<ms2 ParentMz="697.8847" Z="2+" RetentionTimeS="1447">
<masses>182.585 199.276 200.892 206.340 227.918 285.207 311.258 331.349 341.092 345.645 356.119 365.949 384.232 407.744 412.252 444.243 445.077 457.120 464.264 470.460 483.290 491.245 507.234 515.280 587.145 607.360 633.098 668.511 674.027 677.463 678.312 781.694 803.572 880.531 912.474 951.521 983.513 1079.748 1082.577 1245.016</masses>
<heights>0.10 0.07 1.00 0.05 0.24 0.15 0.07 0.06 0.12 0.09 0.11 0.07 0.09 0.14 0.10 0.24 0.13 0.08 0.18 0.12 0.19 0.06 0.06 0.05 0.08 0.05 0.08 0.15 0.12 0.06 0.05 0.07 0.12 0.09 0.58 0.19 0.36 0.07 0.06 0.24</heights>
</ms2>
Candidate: VAAAVAPSAAAAPAEK
Assignment confidence: 90%
Could also be: n/a
PTMs: none
Formula: C61H103N17O20
Mass error: -1.2 ppm
Cleavages seen: 5 of 15
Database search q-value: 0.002
Protein match: 60S acidic ribosomal protein P0 (RpP0, Q5UAU1)
Protein positions: 278-293
Protein's organism: Bombyx mori
Precursor neutral mass: 1393.755 Da
Order not fixed by the main ion series: V1-A4, P7-A11, P13-K16
Peak labels: y10 912.474 | y11 983.513 | y4 444.243 | b12 951.521 | b6 483.290 | b5 412.252 | y12 1082.577 | y5 515.280

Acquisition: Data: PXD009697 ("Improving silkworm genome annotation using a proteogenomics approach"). Sample: Bombyx mori. Protease used: trypsin. The instrument used was LTQ Orbitrap.